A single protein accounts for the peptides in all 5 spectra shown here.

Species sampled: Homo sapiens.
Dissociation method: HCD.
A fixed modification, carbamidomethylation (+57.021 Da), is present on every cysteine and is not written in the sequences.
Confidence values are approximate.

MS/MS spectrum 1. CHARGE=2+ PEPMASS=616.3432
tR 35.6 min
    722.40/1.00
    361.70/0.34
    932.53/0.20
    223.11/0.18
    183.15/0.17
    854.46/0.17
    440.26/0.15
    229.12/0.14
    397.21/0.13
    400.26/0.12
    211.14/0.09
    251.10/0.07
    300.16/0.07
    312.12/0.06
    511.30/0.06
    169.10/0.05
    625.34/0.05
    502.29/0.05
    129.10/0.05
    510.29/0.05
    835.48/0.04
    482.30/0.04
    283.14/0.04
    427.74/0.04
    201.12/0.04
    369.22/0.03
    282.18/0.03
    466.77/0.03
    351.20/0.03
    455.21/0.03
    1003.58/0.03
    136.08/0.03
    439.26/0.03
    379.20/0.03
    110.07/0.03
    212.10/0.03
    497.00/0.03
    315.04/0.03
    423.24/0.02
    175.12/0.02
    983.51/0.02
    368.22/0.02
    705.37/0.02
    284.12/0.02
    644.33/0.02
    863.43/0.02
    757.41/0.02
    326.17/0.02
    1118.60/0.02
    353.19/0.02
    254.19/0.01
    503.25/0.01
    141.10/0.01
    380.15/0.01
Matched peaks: 175.12 [y1 +R], 440.26 [y4 +PPA], 511.30 [y5 +A], 625.34 [y6 +N], 722.40 [y7 +P], 361.70 [y7++], 835.48 [y8 +I], 932.53 [y9 +P], 466.77 [y9++], 1003.58 [y10 +A], 502.29 [y10++], 1118.60 [y11 +D], 229.12 [b2 +LD], 300.16 [b3 +A], 397.21 [b4 +P], 510.29 [b5 +I], 423.24 [y4-NH3], 705.37 [y7-NH3], 353.19 [y7-NH3++], 379.20 [b4-H2O], 201.12 [a2], 369.22 [a4], 482.30 [a5], 141.10 [internal AP-CO], 169.10 [internal AP], 183.15 [internal PI-CO], 211.14 [internal PI], 212.10 [internal PN], 282.18 [internal API], 283.14 [internal PNA], 284.12 [internal DAP]
Top hit: LDAPIPNAPPAR (almost certain, 99%)

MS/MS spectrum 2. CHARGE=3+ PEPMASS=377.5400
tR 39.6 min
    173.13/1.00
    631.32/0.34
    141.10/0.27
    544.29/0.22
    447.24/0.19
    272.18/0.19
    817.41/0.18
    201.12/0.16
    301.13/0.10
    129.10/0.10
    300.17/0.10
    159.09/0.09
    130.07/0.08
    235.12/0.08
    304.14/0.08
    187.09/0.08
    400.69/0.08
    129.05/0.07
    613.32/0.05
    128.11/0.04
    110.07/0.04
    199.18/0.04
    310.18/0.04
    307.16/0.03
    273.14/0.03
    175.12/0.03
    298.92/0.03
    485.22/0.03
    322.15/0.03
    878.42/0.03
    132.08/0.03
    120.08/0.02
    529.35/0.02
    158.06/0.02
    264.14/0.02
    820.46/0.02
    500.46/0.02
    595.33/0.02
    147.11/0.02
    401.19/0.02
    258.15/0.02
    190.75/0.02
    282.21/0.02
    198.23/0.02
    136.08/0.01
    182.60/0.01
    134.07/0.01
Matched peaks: 147.11 [y1 +K], 310.18 [y2 +Y], 447.24 [y3 +H], 544.29 [y4 +P], 631.32 [y5 +S], 817.41 [y6 +W], 201.12 [b2 +SI], 129.10 [y1-H2O], 613.32 [y5-H2O], 307.16 [y5-H2O++], 400.69 [y6-NH3++], 173.13 [a2], 235.12 [internal PH], 272.18 [internal LW-CO], 273.14 [internal HY-CO], 300.17 [internal LW], 301.13 [internal HY], 304.14 [internal SPH-H2O], 322.15 [internal SPH], 485.22 [internal SPHY], 110.07 [H immonium], 136.08 [Y immonium], 159.09 [W immonium]
Top hit: SILWSPHYK (almost certain, 99%)

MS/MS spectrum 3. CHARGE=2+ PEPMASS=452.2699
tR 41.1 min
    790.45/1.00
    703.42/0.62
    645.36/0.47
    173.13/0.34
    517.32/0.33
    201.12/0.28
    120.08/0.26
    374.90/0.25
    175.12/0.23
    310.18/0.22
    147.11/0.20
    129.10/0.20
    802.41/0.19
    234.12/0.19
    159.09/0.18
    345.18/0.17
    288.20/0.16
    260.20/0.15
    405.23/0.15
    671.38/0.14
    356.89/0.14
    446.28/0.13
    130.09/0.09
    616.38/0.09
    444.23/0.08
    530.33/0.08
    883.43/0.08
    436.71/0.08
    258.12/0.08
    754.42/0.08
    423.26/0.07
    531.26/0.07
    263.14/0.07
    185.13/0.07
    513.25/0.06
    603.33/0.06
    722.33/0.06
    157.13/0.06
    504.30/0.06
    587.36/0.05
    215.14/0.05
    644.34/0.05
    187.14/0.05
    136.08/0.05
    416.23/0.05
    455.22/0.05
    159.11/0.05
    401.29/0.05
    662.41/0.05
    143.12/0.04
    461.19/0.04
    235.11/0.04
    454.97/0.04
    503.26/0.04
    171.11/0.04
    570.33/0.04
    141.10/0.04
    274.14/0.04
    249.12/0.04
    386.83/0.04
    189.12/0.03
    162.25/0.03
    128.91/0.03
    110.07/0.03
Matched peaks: 147.11 [y1 +K], 260.20 [y2 +I], 446.28 [y3 +W], 517.32 [y4 +A], 616.38 [y5 +V], 703.42 [y6 +S], 790.45 [y7 +S], 201.12 [b2 +IS], 644.34 [b6], 129.10 [y1-H2O], 130.09 [y1-NH3], 173.13 [a2], 143.12 [internal VA-CO], 171.11 [internal VA], 258.12 [internal AW], 274.14 [internal SSV], 345.18 [internal SSVA], 444.23 [internal SVAW], 159.09 [W immonium]
Top hit: ISSVAWIK (almost certain, 99%)

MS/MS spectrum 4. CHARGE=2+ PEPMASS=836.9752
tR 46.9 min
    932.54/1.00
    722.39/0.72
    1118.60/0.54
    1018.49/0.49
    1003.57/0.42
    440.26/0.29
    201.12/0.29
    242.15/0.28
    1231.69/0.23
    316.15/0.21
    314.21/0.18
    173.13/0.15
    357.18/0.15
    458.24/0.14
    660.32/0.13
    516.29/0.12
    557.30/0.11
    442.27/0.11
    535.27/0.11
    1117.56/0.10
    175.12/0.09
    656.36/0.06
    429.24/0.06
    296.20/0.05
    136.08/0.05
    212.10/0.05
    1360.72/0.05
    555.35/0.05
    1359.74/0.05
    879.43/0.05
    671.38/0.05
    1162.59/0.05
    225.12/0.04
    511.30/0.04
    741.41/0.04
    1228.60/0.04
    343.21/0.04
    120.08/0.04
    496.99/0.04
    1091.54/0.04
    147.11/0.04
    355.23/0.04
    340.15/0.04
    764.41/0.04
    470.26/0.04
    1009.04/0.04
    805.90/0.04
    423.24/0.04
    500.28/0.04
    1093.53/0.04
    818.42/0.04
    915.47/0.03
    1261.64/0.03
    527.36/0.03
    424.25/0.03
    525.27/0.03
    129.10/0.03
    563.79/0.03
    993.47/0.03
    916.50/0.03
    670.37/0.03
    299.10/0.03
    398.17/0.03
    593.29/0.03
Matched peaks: 175.12 [y1 +R], 343.21 [y3 +PA], 440.26 [y4 +P], 511.30 [y5 +A], 722.39 [y7 +PN], 932.54 [y9 +PI], 1003.57 [y10 +A], 1118.60 [y11 +D], 1231.69 [y12 +L], 1359.74 [y13 +Q], 201.12 [b2 +SL], 314.21 [b3 +L], 442.27 [b4 +Q], 555.35 [b5 +L], 670.37 [b6 +D], 741.41 [b7 +A], 423.24 [y4-NH3], 671.38 [y13-H2O++], 296.20 [b3-H2O], 424.25 [b4-H2O], 173.13 [a2], 527.36 [a5], 212.10 [internal PN], 242.15 [internal LQ], 355.23 [internal LLQ], 357.18 [internal QLD], 470.26 [internal LQLD]
Top hit: SLLQLDAPIPNAPPAR (almost certain, 99%)

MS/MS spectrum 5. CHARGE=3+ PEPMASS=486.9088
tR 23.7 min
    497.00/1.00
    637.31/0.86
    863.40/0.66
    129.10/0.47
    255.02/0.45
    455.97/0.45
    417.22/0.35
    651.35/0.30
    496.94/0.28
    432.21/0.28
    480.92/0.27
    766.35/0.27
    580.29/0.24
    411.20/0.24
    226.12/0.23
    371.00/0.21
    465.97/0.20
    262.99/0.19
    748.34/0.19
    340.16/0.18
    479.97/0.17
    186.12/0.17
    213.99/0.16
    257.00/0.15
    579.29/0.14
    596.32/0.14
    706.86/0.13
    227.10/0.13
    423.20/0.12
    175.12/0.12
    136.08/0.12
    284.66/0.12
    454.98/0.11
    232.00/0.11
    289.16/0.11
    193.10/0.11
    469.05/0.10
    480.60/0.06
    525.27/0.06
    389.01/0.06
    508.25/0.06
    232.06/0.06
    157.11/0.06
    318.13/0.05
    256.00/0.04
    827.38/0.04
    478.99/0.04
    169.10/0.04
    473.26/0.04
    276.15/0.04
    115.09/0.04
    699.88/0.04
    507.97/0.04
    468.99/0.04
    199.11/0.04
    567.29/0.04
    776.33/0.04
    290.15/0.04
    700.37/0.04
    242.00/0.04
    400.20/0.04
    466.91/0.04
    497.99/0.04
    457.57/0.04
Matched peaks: 175.12 [y1 +R], 289.16 [y2 +N], 417.22 [y3 +Q], 580.29 [y4 +Y], 637.31 [y5 +G], 766.35 [y6 +E], 863.40 [y7 +P], 432.21 [y7++], 186.12 [b2 +GK], 525.27 [b5 +PQN], 596.32 [b6 +A], 157.11 [y1-H2O], 400.20 [y3-NH3], 748.34 [y6-H2O], 423.20 [y7-H2O++], 169.10 [b2-NH3], 508.25 [b5-NH3], 579.29 [b6-NH3], 290.15 [b6-NH3++], 340.16 [internal PQN], 411.20 [internal PQNA], 136.08 [Y immonium]
Top hit: GKPQNAPEGYQNR (almost certain, 99%)

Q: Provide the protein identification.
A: Cell division cycle protein 20 homolog (CDC20, Q12834).

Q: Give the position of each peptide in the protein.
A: SLLQLDAPIPNAPPAR (12-27), LDAPIPNAPPAR (16-27), GKPQNAPEGYQNR (135-147), ISSVAWIK (229-236), SILWSPHYK (404-412).

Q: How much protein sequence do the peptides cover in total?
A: A total of 46 of 499 residues (9%).